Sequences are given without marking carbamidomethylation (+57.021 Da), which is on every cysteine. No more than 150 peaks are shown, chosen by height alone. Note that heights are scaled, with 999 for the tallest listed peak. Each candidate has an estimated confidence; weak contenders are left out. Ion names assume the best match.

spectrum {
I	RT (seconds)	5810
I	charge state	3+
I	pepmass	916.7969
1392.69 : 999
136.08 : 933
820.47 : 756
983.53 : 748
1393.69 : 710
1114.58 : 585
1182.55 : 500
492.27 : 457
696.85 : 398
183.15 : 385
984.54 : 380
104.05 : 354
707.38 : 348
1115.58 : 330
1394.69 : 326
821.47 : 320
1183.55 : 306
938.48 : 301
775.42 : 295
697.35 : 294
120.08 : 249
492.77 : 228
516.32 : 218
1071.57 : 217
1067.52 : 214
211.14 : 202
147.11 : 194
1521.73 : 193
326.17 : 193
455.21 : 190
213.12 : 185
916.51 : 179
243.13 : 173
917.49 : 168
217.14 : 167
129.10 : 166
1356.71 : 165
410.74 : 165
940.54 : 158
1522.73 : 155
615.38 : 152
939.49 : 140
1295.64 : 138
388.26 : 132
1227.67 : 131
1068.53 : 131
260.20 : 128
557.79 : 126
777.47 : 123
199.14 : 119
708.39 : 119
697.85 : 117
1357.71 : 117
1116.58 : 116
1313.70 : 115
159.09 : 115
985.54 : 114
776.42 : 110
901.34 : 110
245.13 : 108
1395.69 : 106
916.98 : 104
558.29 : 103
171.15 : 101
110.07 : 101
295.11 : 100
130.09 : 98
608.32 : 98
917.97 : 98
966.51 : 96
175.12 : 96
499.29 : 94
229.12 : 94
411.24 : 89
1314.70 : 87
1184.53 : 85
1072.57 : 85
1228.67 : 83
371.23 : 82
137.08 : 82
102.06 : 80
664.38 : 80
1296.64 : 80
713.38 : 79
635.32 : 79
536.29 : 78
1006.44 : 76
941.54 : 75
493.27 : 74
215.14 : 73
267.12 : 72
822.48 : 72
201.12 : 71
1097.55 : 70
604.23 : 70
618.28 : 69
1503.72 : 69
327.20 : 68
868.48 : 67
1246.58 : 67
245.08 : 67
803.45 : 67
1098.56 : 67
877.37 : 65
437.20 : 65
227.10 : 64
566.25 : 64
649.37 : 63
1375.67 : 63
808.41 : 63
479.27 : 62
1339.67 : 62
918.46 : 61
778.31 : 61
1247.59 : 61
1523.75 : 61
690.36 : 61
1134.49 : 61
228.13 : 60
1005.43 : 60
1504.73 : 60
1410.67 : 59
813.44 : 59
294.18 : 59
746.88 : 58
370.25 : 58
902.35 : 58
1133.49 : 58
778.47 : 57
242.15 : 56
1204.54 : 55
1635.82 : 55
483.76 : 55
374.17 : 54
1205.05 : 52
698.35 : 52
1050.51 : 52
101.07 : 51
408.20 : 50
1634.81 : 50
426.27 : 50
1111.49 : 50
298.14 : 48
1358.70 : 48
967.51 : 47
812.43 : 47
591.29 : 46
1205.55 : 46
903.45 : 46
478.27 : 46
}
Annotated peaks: 147.11 [y1+], 260.20 [y2+], 388.26 [y3+], 516.32 [y4+], 615.38 [y5+], 775.42 [y6+], 938.48 [y7+], 1067.52 [y8+], 1182.55 [y9+], 1295.64 [y10+], 1392.69 [y11+], 696.85 [y11++], 1521.73 [y12+], 1634.81 [y13+], 479.27 [b4+], 608.32 [b5+], 707.38 [b6+], 820.47 [b7+], 410.74 [b7++], 983.53 [b8+], 492.27 [b8++], 1114.58 [b9+], 557.79 [b9++], 1227.67 [b10+], 1356.71 [b11+], 129.10 [y1-H2O+], 130.09 [y1-NH3+], 370.25 [y3-H2O+], 371.23 [y3-NH3+], 499.29 [y4-NH3+], 1375.67 [y11-NH3+], 1503.72 [y12-H2O+], 591.29 [b5-NH3+], 690.36 [b6-NH3+], 803.45 [b7-NH3+], 966.51 [b8-NH3+], 483.76 [b8-NH3++], 1097.55 [b9-NH3+], 1339.67 [b11-NH3+], 183.15 [int. PI-CO], 201.12 [int. EV-CO], 211.14 [int. PI], 215.14 [int. LE-CO], 217.14 [int. MI-CO], 227.10 [int. EP], 228.13 [int. VQ], 229.12 [int. EV], 242.15 [int. QL], 243.13 [int. LE], 245.08 [int. DE], 245.13 [int. MI], 267.12 [int. YM-CO], 295.11 [int. YM], 326.17 [int. PID], 374.17 [int. MIE], 408.20 [int. IYM], 455.21 [int. EPID], 618.28 [int. PIDEY], 778.31 [int. PIDEYC], 101.07 [immonium Q], 102.06 [immonium E], 104.05 [immonium M], 110.07 [immonium H], 136.08 [immonium Y], 137.08 [immonium Y M+1], 411.24 [b7++ M+1], 492.77 [b8++ M+1], 493.27 [b8++ M+2], 558.29 [b9++ M+1], 697.35 [y11++ M+1], 697.85 [y11++ M+2], 698.35 [y11++ M+3], 708.39 [b6+ M+1], 776.42 [y6+ M+1], 821.47 [b7+ M+1], 822.48 [b7+ M+2], 939.49 [y7+ M+1], 967.51 [b8-NH3+ M+1], 984.54 [b8+ M+1], 985.54 [b8+ M+2], 1068.53 [y8+ M+1], 1098.56 [b9-NH3+ M+1], 1115.58 [b9+ M+1], 1116.58 [b9+ M+2], 1183.55 [y9+ M+1], 1228.67 [b10+ M+1], 1296.64 [y10+ M+1], 1357.71 [b11+ M+1], 1393.69 [y11+ M+1], 1394.69 [y11+ M+2], 1395.69 [y11+ M+3], 1504.73 [y12-H2O+ M+1], 1522.73 [y12+ M+1], 1523.75 [y12+ M+2], 1635.82 [y13+ M+1]
Shortlist:
1. (+43.01)-KHGLEVIYMIEPIDEYCVQQLK, probability 0.99
Mods: carbamylation on the N-terminus
Precursor error: +0.9 ppm
Bonds covered: 18 of 21
Protein match: Heat shock protein HSP 90-alpha (HSP90AA1, P07900)
Protein's organism: Homo sapiens
Stretches of unproven order: K1-L4

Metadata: Species of origin: Homo sapiens. Recorded for this sample: material: bladder tissue; method: LC-MS/MS, Q Exactive HF. The proteins had been digested by trypsin. The fragments were produced by HCD.